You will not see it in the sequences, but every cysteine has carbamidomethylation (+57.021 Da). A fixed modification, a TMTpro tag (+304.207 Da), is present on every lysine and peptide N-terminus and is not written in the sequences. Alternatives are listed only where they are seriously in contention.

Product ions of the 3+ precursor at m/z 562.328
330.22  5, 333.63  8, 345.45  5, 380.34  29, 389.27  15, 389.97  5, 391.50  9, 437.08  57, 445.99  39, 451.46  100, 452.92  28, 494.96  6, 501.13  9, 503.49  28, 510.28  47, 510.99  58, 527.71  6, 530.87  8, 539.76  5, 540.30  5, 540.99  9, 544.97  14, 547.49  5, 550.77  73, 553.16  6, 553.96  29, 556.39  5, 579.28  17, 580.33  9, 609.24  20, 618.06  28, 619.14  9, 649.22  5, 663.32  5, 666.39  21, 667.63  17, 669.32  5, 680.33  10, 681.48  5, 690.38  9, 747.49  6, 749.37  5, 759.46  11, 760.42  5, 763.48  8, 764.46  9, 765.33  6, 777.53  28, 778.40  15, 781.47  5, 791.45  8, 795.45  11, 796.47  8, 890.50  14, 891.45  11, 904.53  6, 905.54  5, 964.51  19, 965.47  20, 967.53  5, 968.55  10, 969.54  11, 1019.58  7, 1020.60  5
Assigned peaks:
- y1 +K, 451.46
- y2 +Q, 579.28
- y3 +S, 666.39
- y4 +E, 795.45
- b4, 690.38
- b5(2+) +S, 389.27
- b6 +L, 890.50
- b6(2+), 445.99
- b7 +E, 1019.58
- b7(2+), 510.28
- b8(2+) +S, 553.96
- b9(2+) +Q, 618.06
- b5-H2O, 759.46
- b5-H2O(2+), 380.34
- b6-H2O(2+), 437.08
- b8-H2O(2+), 544.97
- b5 or y4-H2O, 777.53
- b7 isotope, 1020.60
Ranked matches:
  SVQASLESQK, 99%
Theoretical neutral mass: 1683.9652 Da
Matched intensity: 48%
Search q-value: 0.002
From protein: Tumor necrosis factor alpha-induced protein 3 (Tnfaip3, Q60769)
Organism: Mus musculus
Measured neutral mass: 1683.962 Da
Order not shown by the fragments: S1-A4

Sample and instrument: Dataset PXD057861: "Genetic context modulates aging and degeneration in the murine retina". Organism of origin: Mus musculus. Recorded for this sample: material: retina; mixed conditions: nine mouse strains at 4, 12 and 18 months, both sexes, plus pooled carrier channel. Proteolysis: trypsin. The mass spectrometer used was Orbitrap Eclipse, with CID as the fragmentation method. Fragment masses are of low resolution, good to about 0.5 m/z.